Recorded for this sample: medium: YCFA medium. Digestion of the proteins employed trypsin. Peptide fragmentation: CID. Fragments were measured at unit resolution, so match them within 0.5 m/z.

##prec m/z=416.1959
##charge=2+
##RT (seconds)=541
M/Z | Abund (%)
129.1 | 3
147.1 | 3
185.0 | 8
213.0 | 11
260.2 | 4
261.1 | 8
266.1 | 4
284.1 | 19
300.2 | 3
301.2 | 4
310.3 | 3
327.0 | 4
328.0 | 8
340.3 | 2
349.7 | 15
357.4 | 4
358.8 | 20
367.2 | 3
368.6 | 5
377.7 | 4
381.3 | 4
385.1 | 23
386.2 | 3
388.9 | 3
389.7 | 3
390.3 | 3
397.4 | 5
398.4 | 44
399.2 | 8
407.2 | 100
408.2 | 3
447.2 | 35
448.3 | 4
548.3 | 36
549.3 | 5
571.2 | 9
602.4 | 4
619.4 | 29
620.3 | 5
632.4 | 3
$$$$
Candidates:
#1 DPATGENK (confidence 99%)
Chemical formula: C33H54N10O15 | Matched intensity: 74% | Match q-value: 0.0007
Fragment ions:
mz,ion
129.1,y1-H2O
147.1,y1
185.0,a2
213.0,b2
261.1,y2
266.1,b3-H2O
284.1,b3
349.7,y7-H2O^2
358.8,y7^2
367.2,b4-H2O
385.1,b4
386.2,b4 13C
390.3,y3
407.2,parent-H2O^2
447.2,y4
448.3,y4 13C
548.3,y5
549.3,y5 13C
571.2,b6
619.4,y6
620.3,y6 13C